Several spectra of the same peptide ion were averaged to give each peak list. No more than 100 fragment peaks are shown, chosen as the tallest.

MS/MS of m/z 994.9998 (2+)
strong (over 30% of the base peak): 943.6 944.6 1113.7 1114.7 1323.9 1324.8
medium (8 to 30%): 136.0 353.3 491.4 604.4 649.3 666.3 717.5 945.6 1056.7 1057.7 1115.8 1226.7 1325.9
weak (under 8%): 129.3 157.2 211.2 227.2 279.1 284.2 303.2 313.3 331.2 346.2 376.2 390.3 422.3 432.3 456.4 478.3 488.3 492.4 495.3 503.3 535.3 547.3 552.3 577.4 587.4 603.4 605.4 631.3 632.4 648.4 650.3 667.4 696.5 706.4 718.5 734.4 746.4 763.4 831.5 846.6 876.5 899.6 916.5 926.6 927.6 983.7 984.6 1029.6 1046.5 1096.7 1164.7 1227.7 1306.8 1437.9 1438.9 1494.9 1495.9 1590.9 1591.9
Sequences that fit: {"YDDTGNPIGLPELLTSQR": "99%"}
Molecular formula: C86H137N23O31
Calculated mass: 1987.9851 Da
Intensity explained: 79%
Bond coverage: 14 of 17
Residues the ladder does not order: Y1-D2, D3-T4, Q17-R18
Fragment assignments: y8 = 943.6, y12 = 1323.9, y10 = 1113.7, y12 13C = 1324.8, y8 13C = 944.6, y10 13C = 1114.7, y9 = 1056.7, y4 = 491.4, b6-NH3 = 649.3, y6 = 717.5, y5 = 604.4, b6 = 666.3, y11 = 1226.7, y9 13C = 1057.7, y8-NH3 = 926.6, y14 = 1494.9, y6 13C = 718.5, b5 = 552.3, y11 13C = 1227.7, y3 = 390.3, b6-NH3 13C = 650.3, b6-H2O = 648.4, b4 = 495.3, y14 13C = 1495.9, b2 = 279.1, b6 13C = 667.4, y13 = 1437.9, y5 13C = 605.4, b7-NH3 = 746.4, b10-NH3 = 1029.6, y8-NH3 13C = 927.6, b9-NH3 = 916.5, b10 = 1046.5, b8 = 876.5, y12-NH3 = 1306.8, y7 = 846.6, y1-H2O = 157.2, y13 13C = 1438.9, y2 = 303.2, b7 = 763.4, y10-NH3 = 1096.7, y4 13C = 492.4, y5-NH3 = 587.4, b3-H2O = 376.2

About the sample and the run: This one is from Zea mays. Precursor fragmentation: HCD. The fragment scans are low resolution (about ±0.5 m/z).